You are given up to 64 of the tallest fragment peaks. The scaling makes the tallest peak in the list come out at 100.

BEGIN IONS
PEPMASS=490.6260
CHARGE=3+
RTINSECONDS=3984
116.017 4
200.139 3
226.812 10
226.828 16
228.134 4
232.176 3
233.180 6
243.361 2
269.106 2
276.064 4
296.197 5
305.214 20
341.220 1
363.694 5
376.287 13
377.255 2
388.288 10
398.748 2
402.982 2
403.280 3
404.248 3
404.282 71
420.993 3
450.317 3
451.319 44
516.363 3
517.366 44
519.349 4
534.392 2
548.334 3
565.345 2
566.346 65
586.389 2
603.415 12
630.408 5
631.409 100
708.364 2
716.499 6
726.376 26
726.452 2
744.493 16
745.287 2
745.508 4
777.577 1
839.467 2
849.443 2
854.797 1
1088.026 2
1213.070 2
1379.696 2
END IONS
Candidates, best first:
1. [+304.2071]-VLNLC[+57.0215]DK[+304.2071] (prob. 0.99)
Modified residues: a TMTpro tag on the N-terminus, carbamidomethylation on C5 and a TMTpro tag on K7 | Precursor error: -0.5 ppm | Backbone bonds with an ion: 6 of 6 | Observed mass: 1468.856 Da
Fragment matches:
* 200.139 = internal LN-CO
* 228.134 = internal LN
* 276.064 = internal C[+57.0215]D
* 305.214 = intact tag
* 341.220 = internal LNL
* 363.694 = y3++
* 376.287 = a1
* 404.282 = b1
* 451.319 = y1
* 517.366 = b2
* 548.334 = y2-H2O
* 566.346 = y2
* 603.415 = a3
* 631.409 = b3
* 708.364 = y3-H2O
* 716.499 = a4
* 726.376 = y3
* 744.493 = b4
* 839.467 = y4

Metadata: Digested with trypsin. The mass spectrometer was Orbitrap Fusion Lumos.